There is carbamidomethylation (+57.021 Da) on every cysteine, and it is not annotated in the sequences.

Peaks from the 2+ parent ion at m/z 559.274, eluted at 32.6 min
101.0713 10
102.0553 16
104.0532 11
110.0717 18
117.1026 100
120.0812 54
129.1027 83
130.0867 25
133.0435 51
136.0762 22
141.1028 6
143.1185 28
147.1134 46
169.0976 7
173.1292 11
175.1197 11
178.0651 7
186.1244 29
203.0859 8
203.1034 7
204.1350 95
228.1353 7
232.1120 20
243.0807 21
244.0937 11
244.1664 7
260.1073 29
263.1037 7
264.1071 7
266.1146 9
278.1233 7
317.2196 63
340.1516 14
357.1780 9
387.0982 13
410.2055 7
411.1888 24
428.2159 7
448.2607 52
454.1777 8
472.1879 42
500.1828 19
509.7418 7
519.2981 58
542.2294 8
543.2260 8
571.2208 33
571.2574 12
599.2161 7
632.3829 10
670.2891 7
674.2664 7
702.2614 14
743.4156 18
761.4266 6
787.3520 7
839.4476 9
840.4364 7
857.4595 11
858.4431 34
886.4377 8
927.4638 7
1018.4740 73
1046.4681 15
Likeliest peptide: VCN(-17.03)ELAMLGK
Confidence in the match: 0.75
Alternatives: none found
Precursor neutral mass: 1116.533 Da
Marked peaks:
| m/z | ion |
|---|---|
| 147.11 | y1+ |
| 204.14 | y2+ |
| 317.22 | y3+ |
| 448.26 | y4+ |
| 519.30 | y5+ |
| 632.38 | y6+ |
| 761.43 | y7+ |
| 858.44 | y8+ |
| 1018.47 | y9+ |
| 509.74 | y9++ |
| 260.11 | b2+ |
| 670.29 | b6+ |
| 129.10 | y1-H2O+ |
| 130.09 | y1-NH3+ |
| 186.12 | y2-H2O+ |
| 743.42 | y7-H2O+ |
| 840.44 | y8-H2O+ |
| 232.11 | a2+ |
| 203.09 | internal-AM |
| 340.15 | internal-N(-17.03)EL |
| 387.10 | internal-CN(-17.03)E |
| 411.19 | internal-N(-17.03)ELA |
| 500.18 | internal-CN(-17.03)EL |
| 102.06 | immonium E |
| 104.05 | immonium M |
| 133.04 | immonium C(cam) |

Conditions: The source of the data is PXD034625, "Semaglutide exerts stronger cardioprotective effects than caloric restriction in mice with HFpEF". Organism: Mus musculus. The sample: material: blood plasma. Proteins were subjected to digestion with trypsin. The data were collected using HCD fragmentation.